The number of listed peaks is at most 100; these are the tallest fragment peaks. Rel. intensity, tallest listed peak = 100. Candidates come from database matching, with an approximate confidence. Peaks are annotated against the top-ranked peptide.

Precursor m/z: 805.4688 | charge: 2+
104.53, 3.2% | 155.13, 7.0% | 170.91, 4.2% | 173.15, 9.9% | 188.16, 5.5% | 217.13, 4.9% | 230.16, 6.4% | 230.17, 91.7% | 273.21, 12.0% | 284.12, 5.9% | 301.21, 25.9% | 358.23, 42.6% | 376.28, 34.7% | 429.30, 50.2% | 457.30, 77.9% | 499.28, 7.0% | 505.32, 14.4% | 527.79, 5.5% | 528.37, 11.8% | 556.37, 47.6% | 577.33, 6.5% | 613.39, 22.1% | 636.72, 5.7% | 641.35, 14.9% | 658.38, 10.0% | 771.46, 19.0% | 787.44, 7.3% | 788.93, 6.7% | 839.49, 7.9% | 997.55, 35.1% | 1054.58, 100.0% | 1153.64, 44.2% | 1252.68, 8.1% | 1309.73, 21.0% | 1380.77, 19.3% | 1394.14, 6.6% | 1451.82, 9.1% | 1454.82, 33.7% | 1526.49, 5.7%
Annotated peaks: {"376.28": "y1 +K(tmt)", "505.32": "y2 +E", "658.38": "y3 +H(ox)", "771.46": "y4 +L", "997.55": "y6 +PE", "499.28": "y6(2+)", "1054.58": "y7 +G", "527.79": "y7(2+)", "1153.64": "y8 +V", "577.33": "y8(2+)", "1309.73": "y10 +GV", "301.21": "b1 +(tmt)-A", "358.23": "b2 +G", "457.30": "b3 +V", "556.37": "b4 +V", "613.39": "b5 +G", "839.49": "b7 +PE", "641.35": "y3-NH3", "273.21": "a1", "429.30": "a3", "528.37": "a4", "284.12": "internal GPE", "230.17": "cleaved tag"}
Ranking:
1. (tmt)-AGVVGPELH(ox)EK(tmt) | high, 90%
Mods: a TMT 6/10/11-plex tag on the N-terminus, oxidation on H9 and a TMT 6/10/11-plex tag on K11
Calculated monoisotopic mass: 1608.9241 Da
Precursor mass error: -0.7 ppm
Bond coverage: 9 of 10
Order not shown by the fragments: P6-E7

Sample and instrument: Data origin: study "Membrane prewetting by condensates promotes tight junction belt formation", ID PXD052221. organism=Canis lupus familiaris. Sample details: strain: MDCK-II. The digest was prepared with trypsin. Instrument | Orbitrap Fusion Lumos.